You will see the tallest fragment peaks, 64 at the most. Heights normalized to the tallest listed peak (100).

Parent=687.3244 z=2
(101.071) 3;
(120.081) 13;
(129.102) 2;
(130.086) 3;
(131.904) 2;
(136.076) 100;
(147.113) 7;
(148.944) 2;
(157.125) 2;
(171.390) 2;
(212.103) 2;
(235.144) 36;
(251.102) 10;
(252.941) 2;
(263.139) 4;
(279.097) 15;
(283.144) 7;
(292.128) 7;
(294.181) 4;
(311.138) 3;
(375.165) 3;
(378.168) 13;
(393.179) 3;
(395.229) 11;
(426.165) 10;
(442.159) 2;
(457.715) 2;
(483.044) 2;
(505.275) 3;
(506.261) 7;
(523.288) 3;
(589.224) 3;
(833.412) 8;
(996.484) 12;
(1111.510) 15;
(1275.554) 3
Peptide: VYDYFYQTFK (prob. 0.99)
Monoisotopic mass: 1372.6340 Da
Mass error: +0.2 ppm
Explained intensity: 94%
Cleavages seen: 7 of 9
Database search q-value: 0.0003
Neutral mass: 1372.634 Da
Residues whose order the peaks leave open: V1-Y2, F5-Y6
Assigned peaks:
mz,ion
136.08,Y immonium
235.14,a2
1111.51,y8
279.10,int(YD)
378.17,b3
120.08,F immonium
996.48,y7
395.23,y3
426.17,int(DYF)
251.10,int(YD-CO)
833.41,y6
506.26,y4-NH3
147.11,y1
283.14,int(YF-CO)
292.13,int(YQ)
263.14,b2
294.18,y2
101.07,Q immonium
311.14,int(YF)
505.28,y4-H2O
375.17,int(YQT-H2O)
393.18,int(YQT)
523.29,y4
130.09,y1-NH3
129.10,y1-H2O
442.16,int(YDY)

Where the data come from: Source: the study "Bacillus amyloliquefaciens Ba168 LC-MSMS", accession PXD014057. The origin of the sample is Bacillus amyloliquefaciens. Shotgun proteomic profiling of the secreted proteins of the biocontrol strain Bacillus amyloliquefaciens Ba168 to identify antimicrobial proteins active against apple blue mold (Penicillium expansum). A single culture supernatant protein sample was analysed; no comparative groups. Recorded for this sample: strain: Ba168 (CGMCC 6462); material: culture supernatant proteins; medium: inorganic nitrogen medium (glucose, ammonium sulfate); time: 72 h; extract: ammonium sulfate precipitate, tryptic digest. The protease here was trypsin. Spectra were acquired on Q Exactive.